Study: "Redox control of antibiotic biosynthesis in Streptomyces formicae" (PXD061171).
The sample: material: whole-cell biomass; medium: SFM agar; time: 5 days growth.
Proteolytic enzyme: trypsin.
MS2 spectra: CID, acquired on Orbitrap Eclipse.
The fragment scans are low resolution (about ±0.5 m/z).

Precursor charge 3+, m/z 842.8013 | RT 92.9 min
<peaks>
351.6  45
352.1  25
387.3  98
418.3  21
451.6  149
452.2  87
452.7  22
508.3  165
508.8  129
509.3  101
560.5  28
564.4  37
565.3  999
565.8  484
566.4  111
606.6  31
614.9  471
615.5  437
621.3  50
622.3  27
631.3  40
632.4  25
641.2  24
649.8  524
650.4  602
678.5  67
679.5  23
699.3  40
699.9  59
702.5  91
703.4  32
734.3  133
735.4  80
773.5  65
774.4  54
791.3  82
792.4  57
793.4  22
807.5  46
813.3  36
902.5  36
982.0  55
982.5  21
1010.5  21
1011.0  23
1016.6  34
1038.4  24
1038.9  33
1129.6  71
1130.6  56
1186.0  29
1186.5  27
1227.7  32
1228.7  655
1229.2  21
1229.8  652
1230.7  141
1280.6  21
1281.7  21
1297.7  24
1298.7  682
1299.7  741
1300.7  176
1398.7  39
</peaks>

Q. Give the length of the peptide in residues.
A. Residues: 19.

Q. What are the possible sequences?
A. {"[TMTpro]-IAAAAAENLVPC[Carbamidomethyl]SFELGGK[TMTpro]": "firm, 99%"}

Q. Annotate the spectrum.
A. b6++ at 387.3; b1 at 418.3; y2 at 508.3; b8++ at 508.8; b3 at 560.5; y3 at 565.3; b9++ at 565.8; b10++ at 614.9; b4 at 631.3; y9++ at 649.8; y4 at 678.5; y4 M+1 at 679.5; y10++ at 699.3; b5 at 702.5; b5 M+1 at 703.4; b12-H2O++ at 734.3; b6 at 773.5; y5 at 807.5; b7 at 902.5; b8 at 1016.6; b9 at 1129.6; b9 M+1 at 1130.6; b10 at 1228.7; y9-H2O at 1280.6; y9 at 1298.7